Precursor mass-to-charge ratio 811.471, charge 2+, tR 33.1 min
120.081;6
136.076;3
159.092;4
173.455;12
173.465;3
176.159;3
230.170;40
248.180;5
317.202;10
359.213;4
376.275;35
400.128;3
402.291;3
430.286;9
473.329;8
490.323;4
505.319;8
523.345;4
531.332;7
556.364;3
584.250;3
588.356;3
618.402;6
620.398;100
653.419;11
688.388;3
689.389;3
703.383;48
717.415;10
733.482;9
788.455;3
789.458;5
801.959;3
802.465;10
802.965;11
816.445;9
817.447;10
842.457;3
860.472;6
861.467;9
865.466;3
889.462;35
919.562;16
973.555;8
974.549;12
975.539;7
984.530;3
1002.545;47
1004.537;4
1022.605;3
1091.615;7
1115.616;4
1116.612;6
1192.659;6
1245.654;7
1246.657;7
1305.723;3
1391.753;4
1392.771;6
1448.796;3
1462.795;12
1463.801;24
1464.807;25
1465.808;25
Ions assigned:
  120.081 imm(F)
  159.092 imm(W)
  230.170 intact tag
  317.202 b1
  376.275 y1
  402.291 a2
  430.286 b2
  523.345 y2
  531.332 b3
  588.356 b4
  620.398 y3
  703.383 b5
  733.482 y4
  802.465 precursor-H2O++
  802.965 precursor-NH3++
  861.467 a6
  889.462 b6
  919.562 y5
  974.549 a7
  984.530 b7-H2O
  1002.545 b7
  1091.615 y7
  1192.659 y8
  1246.657 b9
Assignment: [TMT6plex]-SLTGDWIPFK[TMT6plex] (confident, 99%)
Molecular formula: C72[13C]8H122N14[15N]2O19; Monoisotopic mass: 1620.9281 Da; Bond coverage: 9 of 9; Organism: Homo sapiens; Order not fixed by the main ion series: none

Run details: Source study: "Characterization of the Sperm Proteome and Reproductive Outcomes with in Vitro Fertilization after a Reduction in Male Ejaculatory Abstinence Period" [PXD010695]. Species of origin: Homo sapiens. Recorded for this sample: material: sperm from semen; clinical group: normal. Enzyme used for proteolysis: trypsin. These are HCD spectra acquired on Orbitrap Fusion.